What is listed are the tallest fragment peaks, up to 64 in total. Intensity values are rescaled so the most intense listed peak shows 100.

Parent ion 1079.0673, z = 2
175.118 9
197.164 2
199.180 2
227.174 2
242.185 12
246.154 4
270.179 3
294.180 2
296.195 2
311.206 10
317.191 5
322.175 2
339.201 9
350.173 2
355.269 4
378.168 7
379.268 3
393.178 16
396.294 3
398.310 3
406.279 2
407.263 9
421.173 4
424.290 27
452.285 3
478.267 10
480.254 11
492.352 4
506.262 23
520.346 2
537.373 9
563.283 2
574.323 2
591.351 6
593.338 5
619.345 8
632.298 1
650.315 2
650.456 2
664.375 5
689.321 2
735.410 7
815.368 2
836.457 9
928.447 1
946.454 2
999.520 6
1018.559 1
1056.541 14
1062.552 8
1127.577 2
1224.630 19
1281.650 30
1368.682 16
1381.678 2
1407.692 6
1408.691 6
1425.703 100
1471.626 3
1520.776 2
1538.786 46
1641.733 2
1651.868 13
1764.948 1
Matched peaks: 175.118 (y1), 199.180 (internal-LI-CO), 227.174 (internal-LI), 242.185 (b2), 246.154 (y2), 317.191 (y3), 378.168 (internal-C[Trioxidation]LI), 393.178 (b3), 478.267 (a4), 480.254 (y4), 506.262 (b4), 591.351 (a5), 593.338 (y5), 619.345 (b5), 664.375 (y6), 735.410 (y7), 836.457 (y8), 999.520 (y9), 1056.541 (y10), 1127.577 (y11), 1224.630 (y12), 1281.650 (y13), 1368.682 (y14), 1407.692 (y15-H2O), 1408.691 (y15-H2O isotope), 1425.703 (y15), 1520.776 (y16-H2O), 1538.786 (y16), 1651.868 (y17), 1764.948 (y18)
Proposed peptide: IKC[Trioxidation]LIIGSGPAGYTAAIYAAR
Posterior probability: 0.40
Neutral mass: 2156.120 Da

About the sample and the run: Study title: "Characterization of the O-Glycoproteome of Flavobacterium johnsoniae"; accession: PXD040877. Source species: Flavobacterium johnsoniae UW101. The study characterises the O-glycoproteome of the gliding Bacteroidota bacterium Flavobacterium johnsoniae, identifying glycosylation sites and the major glycan structure. Cells were fractionated into membrane (cell envelope), soluble and culture fluid fractions. Each fraction was separated by SDS-PAGE into 12 bands and analysed. Sample details: strain: UW101; material: soluble fraction; extract: SDS-PAGE gel bands, trypsin digest. Enzyme used for proteolysis: trypsin. Run on Orbitrap Fusion Lumos.